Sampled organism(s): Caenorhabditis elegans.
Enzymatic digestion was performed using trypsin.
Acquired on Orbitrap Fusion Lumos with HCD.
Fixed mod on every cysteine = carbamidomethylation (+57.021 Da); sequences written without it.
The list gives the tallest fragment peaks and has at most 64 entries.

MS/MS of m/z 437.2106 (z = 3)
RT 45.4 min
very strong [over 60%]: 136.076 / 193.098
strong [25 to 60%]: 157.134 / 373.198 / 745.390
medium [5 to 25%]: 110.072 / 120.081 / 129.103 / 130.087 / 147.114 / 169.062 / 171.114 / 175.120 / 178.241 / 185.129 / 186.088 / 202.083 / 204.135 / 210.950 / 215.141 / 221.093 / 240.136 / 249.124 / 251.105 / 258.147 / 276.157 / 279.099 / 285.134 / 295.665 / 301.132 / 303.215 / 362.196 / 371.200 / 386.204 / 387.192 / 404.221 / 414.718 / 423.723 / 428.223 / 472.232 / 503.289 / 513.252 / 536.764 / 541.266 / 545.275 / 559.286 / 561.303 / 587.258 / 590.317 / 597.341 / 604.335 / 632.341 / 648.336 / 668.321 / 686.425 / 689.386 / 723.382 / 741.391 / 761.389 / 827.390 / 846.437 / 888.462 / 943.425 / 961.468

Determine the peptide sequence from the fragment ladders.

The precursor has m/z 437.2106 and charge 3+, which gives a neutral mass of 1308.610 Da.

We read the y series from the C-terminus, starting from water plus a proton (19.018):
y1 147.114: +128.096 = K
y2 276.157: +129.043 = E
y3 404.221: +128.064 = Q
y4 503.289: +99.068 = V
y5 604.335: +101.046 = T
y6 741.391: +137.056 = H
y7 888.462: +147.071 = F
Delta mass, final y ion to intact peptide (MH+): 421.16 = a gap of unknown composition

Reading, N- to C-terminus: (421.16 Da)FHTVQEK (unresolved stretches are given as masses).

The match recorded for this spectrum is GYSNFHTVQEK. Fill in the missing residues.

421.16 = GYSN (calculated 421.160)
Peptide mass: 1308.610 Da (calculated).

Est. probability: 99%
Peaks accounted for: 110.072 [H immonium], 120.081 [F immonium], 129.103 [y1-H2O], 130.087 [y1-NH3], 136.076 [Y immonium], 147.114 [y1], 193.098 [a2], 202.083 [internal SN], 221.093 [b2], 251.105 [internal YS], 258.147 [y2-H2O], 276.157 [y2], 285.134 [internal FH], 362.196 [y6-H2O++], 371.200 [y6++], 386.204 [y3-H2O], 387.192 [y3-NH3], 404.221 [y3], 503.289 [y4], 536.764 [y9-NH3++], 545.275 [y9++], 604.335 [y5], 723.382 [y6-H2O], 741.391 [y6], 888.462 [y7]